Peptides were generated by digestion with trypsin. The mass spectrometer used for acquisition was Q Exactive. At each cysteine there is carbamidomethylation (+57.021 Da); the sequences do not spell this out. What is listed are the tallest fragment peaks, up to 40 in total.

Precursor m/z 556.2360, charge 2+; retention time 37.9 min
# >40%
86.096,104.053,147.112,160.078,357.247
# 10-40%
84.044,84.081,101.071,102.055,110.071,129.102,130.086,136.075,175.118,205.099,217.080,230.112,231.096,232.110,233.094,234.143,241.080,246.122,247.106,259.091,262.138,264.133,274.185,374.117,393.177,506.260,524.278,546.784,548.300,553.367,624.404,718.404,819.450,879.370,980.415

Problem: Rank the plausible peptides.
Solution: MTDEEIMDK - 99%

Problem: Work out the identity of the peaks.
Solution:
84.044: Imm-E-H2O
84.081: Imm-K-NH3
86.096: Imm-L/I
102.055: Imm-E
104.053: Imm-M
129.102: y1-H2O
130.086: y1-NH3
147.112: y1
205.099: a2
233.094: b2
262.138: y2
374.117: internal DEE
393.177: y3
506.260: y4
879.370: y7
980.415: y8

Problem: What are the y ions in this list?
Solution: y1, y2, y3, y4, y7 and y8.

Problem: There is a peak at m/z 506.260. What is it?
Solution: The ion at m/z 506.260 is y4, corresponding to the last 4 residues (IMDK), charge 1+.

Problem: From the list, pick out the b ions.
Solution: b2.